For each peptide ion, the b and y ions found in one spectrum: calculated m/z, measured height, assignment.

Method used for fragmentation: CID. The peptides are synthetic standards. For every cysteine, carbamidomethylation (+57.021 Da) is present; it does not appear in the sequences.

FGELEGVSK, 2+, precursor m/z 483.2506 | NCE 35
147.113 / 2% <y(1)>
205.097 / 46% <b(2)>
234.145 / 29% <y(2)>
260.142 / 1% <y(5)++>
333.213 / 4% <y(3)>
334.140 / 47% <b(3)>
381.206 / 3% <y(7)++>
390.235 / 51% <y(4)>
409.716 / 1% <y(8)++>
447.224 / 29% <b(4)>
519.277 / 71% <y(5)>
576.266 / 16% <b(5)>
632.361 / 100% <y(6)>
633.288 / 29% <b(6)>
732.356 / 23% <b(7)>
761.404 / 83% <y(7)>
818.425 / 67% <y(8)>
819.388 / 29% <b(8)>

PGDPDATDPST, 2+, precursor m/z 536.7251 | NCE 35
155.081 / 1% <b(2)>
207.098 / 2% <y(2)>
270.108 / 9% <b(3)>
304.150 / 29% <y(3)>
367.161 / 1% <b(4)>
419.177 / 95% <y(4)>
482.188 / 9% <b(5)>
520.225 / 36% <y(5)>
553.225 / 28% <b(6)>
591.262 / 6% <y(6)>
654.273 / 100% <b(7)>
706.289 / 1% <y(7)>
769.300 / 47% <b(8)>
803.342 / 9% <y(8)>
866.353 / 1% <b(9)>
918.369 / 1% <y(9)>
953.385 / 18% <b(10)>
975.390 / 1% <y(10)>

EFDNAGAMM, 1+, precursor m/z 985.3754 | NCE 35
277.118 / 1% <b(2)>
281.099 / 1% <y(2)>
352.136 / 3% <y(3)>
392.145 / 3% <b(3)>
409.157 / 4% <y(4)>
480.194 / 7% <y(5)>
506.188 / 4% <b(4)>
577.225 / 27% <b(5)>
594.237 / 9% <y(6)>
634.247 / 11% <b(6)>
705.284 / 66% <b(7)>
709.264 / 11% <y(7)>
836.324 / 100% <b(8)>
856.333 / 1% <y(8)>

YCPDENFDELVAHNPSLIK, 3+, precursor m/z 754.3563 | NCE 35
260.197 / 1% <y(2)>
279.186 / 1% <y(5)++>
324.101 / 9% <b(2)>
373.281 / 1% <y(3)>
421.154 / 1% <b(3)>
440.256 / 1% <y(8)++>
460.313 / 1% <y(4)>
536.181 / 1% <b(4)>
546.332 / 1% <y(10)++>
557.366 / 1% <y(5)>
610.854 / 1% <y(11)++>
665.224 / 1% <b(5)>
668.367 / 1% <y(12)++>
671.409 / 1% <y(6)>
741.901 / 1% <y(13)++>
779.266 / 1% <b(6)>
795.830 / 1% <b(13)++>
798.923 / 1% <y(14)++>
808.468 / 1% <y(7)>
852.852 / 1% <b(14)++>
863.444 / 1% <y(15)++>
879.505 / 1% <y(8)>
901.378 / 1% <b(15)++>
926.335 / 1% <b(7)>
944.894 / 1% <b(16)++>
969.484 / 100% <y(17)++>
978.573 / 1% <y(9)>
1001.436 / 1% <b(17)++>
1041.362 / 1% <b(8)>
1049.499 / 1% <y(18)++>
1057.978 / 1% <b(18)++>
1091.657 / 1% <y(10)>
1170.404 / 1% <b(9)>
1220.700 / 1% <y(11)>
1283.489 / 1% <b(10)>
1335.727 / 1% <y(12)>
1382.557 / 1% <b(11)>